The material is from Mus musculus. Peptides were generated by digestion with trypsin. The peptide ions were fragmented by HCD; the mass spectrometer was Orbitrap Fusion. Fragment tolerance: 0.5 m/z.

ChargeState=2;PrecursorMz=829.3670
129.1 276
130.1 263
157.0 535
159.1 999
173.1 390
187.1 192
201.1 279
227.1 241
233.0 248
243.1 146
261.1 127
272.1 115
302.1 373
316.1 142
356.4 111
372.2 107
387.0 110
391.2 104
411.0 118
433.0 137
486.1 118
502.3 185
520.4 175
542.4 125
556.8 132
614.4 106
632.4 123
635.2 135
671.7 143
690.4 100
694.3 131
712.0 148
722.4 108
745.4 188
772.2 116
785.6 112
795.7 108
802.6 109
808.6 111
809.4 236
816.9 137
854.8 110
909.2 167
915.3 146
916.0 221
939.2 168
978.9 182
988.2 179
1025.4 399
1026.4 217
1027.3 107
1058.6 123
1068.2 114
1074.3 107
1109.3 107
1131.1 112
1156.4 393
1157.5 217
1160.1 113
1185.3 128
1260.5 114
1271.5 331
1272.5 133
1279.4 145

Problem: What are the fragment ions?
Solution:
  391.2 y3
  520.4 y4
  722.4 y6
  809.4 y7
  1025.4 y9
  1156.4 y10
  1271.5 y11
  201.1 b2
  387.0 b3
  502.3 b4
  129.1 y1-H2O
  243.1 y2-NH3
  173.1 a2
  159.1 immonium W
  1026.4 y9 M+1
  1157.5 y10 M+1
  1272.5 y11 M+1

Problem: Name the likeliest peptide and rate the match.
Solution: SLWDMSESCVEMLK [secure]

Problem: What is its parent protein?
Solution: Centrosomal protein of 97 kDa (Cep97, Q9CZ62), residues 452 to 465 (not unique: other genes encoding it, 1).